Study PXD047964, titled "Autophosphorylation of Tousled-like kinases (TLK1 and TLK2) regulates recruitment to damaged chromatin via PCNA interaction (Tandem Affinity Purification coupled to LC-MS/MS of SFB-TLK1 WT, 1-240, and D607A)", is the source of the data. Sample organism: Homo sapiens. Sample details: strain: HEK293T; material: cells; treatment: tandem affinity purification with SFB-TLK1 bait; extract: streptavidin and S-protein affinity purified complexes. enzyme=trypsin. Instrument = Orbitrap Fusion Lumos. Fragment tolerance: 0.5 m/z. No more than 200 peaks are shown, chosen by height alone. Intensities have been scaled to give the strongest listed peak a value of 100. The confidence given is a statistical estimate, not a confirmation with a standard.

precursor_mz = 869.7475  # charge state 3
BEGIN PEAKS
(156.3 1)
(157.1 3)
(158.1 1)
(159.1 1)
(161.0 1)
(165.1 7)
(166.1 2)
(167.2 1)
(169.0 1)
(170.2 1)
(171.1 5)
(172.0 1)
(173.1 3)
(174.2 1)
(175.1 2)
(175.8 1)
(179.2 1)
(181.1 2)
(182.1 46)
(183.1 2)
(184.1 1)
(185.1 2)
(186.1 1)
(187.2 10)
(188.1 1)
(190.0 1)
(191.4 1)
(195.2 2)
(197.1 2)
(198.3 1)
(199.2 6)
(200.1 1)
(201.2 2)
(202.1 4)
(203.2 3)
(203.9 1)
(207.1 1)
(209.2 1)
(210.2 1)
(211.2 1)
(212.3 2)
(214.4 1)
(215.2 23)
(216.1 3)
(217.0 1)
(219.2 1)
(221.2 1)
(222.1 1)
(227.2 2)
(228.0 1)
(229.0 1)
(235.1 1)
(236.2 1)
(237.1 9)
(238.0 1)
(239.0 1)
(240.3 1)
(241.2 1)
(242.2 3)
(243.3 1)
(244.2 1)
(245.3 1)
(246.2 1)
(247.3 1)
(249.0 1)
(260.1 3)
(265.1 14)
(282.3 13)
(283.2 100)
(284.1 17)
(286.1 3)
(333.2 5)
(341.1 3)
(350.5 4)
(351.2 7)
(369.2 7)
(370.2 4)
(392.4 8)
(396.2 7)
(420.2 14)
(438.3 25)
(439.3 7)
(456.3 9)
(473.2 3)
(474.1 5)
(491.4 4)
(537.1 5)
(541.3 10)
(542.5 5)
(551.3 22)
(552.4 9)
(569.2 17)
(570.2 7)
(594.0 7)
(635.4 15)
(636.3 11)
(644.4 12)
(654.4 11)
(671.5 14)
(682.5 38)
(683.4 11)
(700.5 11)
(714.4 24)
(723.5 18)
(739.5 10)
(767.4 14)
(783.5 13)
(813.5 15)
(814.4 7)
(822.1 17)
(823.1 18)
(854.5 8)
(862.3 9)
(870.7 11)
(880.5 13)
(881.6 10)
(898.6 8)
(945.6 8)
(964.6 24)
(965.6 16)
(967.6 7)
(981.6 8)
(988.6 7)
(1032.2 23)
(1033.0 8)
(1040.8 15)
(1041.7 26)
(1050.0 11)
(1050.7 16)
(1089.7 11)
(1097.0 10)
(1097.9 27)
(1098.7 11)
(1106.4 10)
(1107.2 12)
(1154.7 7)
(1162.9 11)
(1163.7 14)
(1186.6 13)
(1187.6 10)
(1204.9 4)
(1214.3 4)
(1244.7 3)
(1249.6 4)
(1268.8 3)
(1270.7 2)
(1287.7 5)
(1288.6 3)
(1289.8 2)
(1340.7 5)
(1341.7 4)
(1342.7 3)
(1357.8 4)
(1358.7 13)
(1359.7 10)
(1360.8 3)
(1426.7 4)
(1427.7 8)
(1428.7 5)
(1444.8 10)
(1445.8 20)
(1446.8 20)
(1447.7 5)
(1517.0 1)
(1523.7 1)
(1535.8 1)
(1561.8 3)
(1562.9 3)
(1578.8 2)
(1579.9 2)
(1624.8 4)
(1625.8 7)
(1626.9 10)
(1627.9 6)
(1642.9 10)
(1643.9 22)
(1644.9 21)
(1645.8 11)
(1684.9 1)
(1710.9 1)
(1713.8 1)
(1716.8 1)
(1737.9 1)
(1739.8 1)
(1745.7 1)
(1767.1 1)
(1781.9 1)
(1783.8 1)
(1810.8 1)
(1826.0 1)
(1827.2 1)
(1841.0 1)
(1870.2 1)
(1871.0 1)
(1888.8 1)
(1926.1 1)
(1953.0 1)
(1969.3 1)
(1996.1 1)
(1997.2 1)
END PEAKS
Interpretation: SNSSGN[Deamidated]LHM[Oxidation]AGLTASPTPPSSSIITY
Confidence in the match: leaning
Alternatives: SN[Deamidated]SSGNLHM[Oxidation]AGLTASPTPPSSSIITY - doubtful; SNSSGN[Deamidated]LH[Oxidation]MAGLTASPTPPSSSIITY - doubtful
Protein match: Serine/threonine-protein kinase tousled-like 1 (TLK1, Q9UKI8); Location: 741-766
Peak annotations under the best match:
182.1 y1
185.1 b2-NH3
202.1 b2
265.1 y2-H2O
283.2 y2
396.2 y3
473.2 b9^2+
491.4 y4-H2O
594.0 b12^2+
635.4 b13-H2O^2+
644.4 b13^2+ or b7-NH3
683.4 y6
714.4 b15-H2O^2+
723.5 b15^2+
813.5 b17-H2O^2+
964.6 y9
965.6 y9 13C
1050.0 b22^2+
1106.4 b23^2+
1186.6 b12
1187.6 b12 13C
1249.6 y12
1287.7 b13
1288.6 b13 13C
1340.7 b14-H2O
1341.7 b14-H2O 13C
1358.7 b14
1359.7 b14 13C
1427.7 b15-H2O
1445.8 b15
1446.8 b15 13C
1625.8 b17-H2O
1643.9 b17
1644.9 b17 13C